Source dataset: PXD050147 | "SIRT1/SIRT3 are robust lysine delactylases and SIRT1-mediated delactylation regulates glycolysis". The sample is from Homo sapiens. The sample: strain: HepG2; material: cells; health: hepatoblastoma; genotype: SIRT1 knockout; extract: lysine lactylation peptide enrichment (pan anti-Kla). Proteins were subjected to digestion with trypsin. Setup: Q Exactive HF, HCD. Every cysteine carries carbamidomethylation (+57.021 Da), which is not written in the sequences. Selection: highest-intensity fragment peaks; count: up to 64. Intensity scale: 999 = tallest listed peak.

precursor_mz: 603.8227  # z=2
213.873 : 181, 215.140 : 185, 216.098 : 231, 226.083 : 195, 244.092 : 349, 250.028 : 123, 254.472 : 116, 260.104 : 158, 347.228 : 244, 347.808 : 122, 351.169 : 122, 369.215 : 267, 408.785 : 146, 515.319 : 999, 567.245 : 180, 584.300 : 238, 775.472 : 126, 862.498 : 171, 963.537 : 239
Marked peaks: 515.319 -> y4; 244.092 -> b2; 369.215 -> internal PAK(lac); 347.228 -> y2; 963.537 -> y8; 216.098 -> a2; 226.083 -> b2-H2O; 862.498 -> y7; 775.472 -> y6
Rank 1: NETSFLPAK(lac)K (confidence 80%); alternatively NETSFLPAKK(lac) (confidence 5%)
The peaks do not settle the modification site.
Source protein: ATP-dependent DNA helicase DDX31 (DDX31, Q9H8H2) | Position in protein: 152-161